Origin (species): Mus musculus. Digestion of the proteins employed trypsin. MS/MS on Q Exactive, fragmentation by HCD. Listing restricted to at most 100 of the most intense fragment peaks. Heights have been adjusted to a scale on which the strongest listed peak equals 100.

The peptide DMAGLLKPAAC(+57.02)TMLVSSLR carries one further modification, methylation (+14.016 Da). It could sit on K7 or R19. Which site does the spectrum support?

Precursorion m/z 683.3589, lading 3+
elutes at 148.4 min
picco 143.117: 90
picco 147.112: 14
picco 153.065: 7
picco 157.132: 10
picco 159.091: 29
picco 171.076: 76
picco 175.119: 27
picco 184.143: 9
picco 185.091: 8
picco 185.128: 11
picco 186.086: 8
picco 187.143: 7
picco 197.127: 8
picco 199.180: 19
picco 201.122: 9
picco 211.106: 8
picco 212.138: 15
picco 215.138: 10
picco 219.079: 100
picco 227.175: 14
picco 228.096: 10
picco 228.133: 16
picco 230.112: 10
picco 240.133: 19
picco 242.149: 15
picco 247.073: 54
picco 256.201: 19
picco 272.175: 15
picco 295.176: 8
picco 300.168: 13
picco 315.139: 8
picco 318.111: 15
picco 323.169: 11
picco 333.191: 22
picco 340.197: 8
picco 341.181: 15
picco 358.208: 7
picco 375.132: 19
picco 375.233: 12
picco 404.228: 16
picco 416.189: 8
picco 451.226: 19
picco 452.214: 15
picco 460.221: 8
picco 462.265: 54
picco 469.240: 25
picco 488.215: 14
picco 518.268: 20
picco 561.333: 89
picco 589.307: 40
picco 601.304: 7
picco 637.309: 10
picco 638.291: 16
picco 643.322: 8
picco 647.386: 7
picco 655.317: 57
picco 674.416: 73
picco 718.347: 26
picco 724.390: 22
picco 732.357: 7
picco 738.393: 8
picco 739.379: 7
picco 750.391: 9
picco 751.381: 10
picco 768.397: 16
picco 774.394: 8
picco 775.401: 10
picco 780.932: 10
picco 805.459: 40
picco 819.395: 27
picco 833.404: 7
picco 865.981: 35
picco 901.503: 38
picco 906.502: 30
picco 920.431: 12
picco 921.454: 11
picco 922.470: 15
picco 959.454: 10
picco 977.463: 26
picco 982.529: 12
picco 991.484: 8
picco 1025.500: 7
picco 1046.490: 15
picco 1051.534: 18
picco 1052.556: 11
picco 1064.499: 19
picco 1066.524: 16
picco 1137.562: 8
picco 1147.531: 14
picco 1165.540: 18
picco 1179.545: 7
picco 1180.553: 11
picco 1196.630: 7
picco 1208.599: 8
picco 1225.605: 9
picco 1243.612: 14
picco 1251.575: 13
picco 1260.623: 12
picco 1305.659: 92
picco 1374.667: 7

Fits K7, not R19: y5 at 561.333, y6 at 674.416 and y12 at 1305.659. The modification lies on K7, hence DMAGLLK(+14.02)PAAC(+57.02)TMLVSSLR.

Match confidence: 0.90
Ions assigned: 175.119 = y1 +R | 375.233 = y3 +SL | 462.265 = y4 +S | 561.333 = y5 +V | 674.416 = y6 +L | 805.459 = y7 +M | 906.502 = y8 +T | 1066.524 = y9 +C(+57.02) | 1137.562 = y10 +A | 1208.599 = y11 +A | 1305.659 = y12 +P | 724.390 = y13^2 +K(+14.02) | 780.932 = y14^2 +L | 865.981 = y16^2 +GL | 901.503 = y17^2 +A | 247.073 = b2 +DM | 318.111 = b3 +A | 375.132 = b4 +G | 488.215 = b5 +L | 601.304 = b6 +L | 982.529 = b10 | 1243.612 = b12 +C(+57.02)T | 358.208 = y3-NH3 | 1225.605 = b12-H2O | 219.079 = a2 | 460.221 = a5 | 199.180 = LL-CO internal | 201.122 = SL internal | 227.175 = LL internal | 240.133 = PAA internal | 242.149 = AGL internal | 256.201 = LK(+14.02) internal